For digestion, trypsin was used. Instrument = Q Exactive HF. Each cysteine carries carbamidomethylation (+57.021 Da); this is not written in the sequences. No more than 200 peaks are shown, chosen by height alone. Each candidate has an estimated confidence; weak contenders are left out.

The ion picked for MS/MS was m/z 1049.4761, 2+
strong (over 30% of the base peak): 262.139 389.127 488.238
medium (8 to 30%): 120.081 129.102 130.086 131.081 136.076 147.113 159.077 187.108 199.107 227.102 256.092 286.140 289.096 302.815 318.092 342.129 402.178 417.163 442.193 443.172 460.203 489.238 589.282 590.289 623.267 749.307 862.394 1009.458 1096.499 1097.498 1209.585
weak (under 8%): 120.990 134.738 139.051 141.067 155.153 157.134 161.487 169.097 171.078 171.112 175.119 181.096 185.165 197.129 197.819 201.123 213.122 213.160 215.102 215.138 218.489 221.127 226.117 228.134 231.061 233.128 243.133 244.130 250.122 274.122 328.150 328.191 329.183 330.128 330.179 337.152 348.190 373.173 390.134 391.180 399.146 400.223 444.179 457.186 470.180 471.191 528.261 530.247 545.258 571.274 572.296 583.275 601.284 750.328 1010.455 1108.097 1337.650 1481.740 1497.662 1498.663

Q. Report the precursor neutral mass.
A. 2096.938 Da, from (m/z − 1.00728) × 2.

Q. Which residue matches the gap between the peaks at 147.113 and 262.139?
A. The spacing of 115.026 matches aspartate (D), whose residue mass is 115.027.

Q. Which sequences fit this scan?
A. ASDDVLCQLSFLCTPEDK (99%)

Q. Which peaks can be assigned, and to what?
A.
488.238: y4+
389.127: b4+
262.139: y2+
749.307: y6+
318.092: int(SDD)
489.238: y4+ isotope
129.102: y1-H2O+
1096.499: y9+
862.394: y7+
402.178: int(LCQ)
589.282: y5+
159.077: b2+
342.129: int(PED)
289.096: int(CQ)
120.081: imm(F)
1009.458: y8+
417.163: int(SDDV)
590.289: y5+ isotope
256.092: b3-H2O+
227.102: int(PE)
147.113: y1+
199.107: int(TP)
1097.498: y9+ isotope
1209.585: y10+
187.108: int(DV-CO)
130.086: y1-NH3+
131.081: a2+
231.061: int(DD)
348.190: int(LSF)
373.173: y3-H2O+
328.150: int(TPE)
215.102: int(DV)
1497.662: y12+
330.128: int(DDV)
391.180: y3+
274.122: int(LC)
1010.455: y8+ isotope
571.274: y5-H2O+
171.112: int(TP-CO)
1498.663: y12+ isotope
601.284: b6+
1337.650: y11+
213.160: int(VL)
201.123: int(LS)
390.134: b4+ isotope
583.275: b6-H2O+
329.183: int(QLS)
185.165: int(VL-CO)
181.096: int(TP-H2O)
470.180: b5-H2O+
141.067: b2-H2O+
244.130: y2-H2O+
330.179: int(LSF-H2O)

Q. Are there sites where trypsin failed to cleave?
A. No missed sites.

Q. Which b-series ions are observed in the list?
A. b2, b4 and b6.

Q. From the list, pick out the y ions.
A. y1, y2, y3, y4, y5, y6, y7, y8, y9, y10, y11 and y12.